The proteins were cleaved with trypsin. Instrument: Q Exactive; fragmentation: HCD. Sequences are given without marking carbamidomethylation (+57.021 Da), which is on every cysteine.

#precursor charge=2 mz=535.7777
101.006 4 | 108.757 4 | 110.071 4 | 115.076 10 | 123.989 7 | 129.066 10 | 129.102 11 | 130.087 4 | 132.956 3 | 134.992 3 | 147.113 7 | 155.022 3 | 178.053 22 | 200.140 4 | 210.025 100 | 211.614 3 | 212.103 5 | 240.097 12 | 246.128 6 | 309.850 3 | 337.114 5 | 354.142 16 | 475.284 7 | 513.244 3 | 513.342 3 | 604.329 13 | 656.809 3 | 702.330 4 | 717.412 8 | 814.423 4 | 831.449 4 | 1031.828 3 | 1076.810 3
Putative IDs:
1. (-17.03)-QQNLEEAKK 99%
Modifications: cyclisation to pyroglutamate on the N-terminus
Chemical formula: C45H75N13O17
Calculated monoisotopic mass: 1069.5404 Da
Mass error: +0.4 ppm
Bond coverage: 5 of 8
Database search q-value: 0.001
Observed mass: 1069.541 Da
Order not shown by the fragments: Q1-Q2, E6-K8
Assigned peaks: y1-H2O = 129.102, y1-NH3 = 130.087, y1 = 147.113, a2 = 212.103, b2 = 240.097, b3-NH3 = 337.114, b3 = 354.142, y4 = 475.284, y5 = 604.329, y6 = 717.412, y7-NH3 = 814.423, y7 = 831.449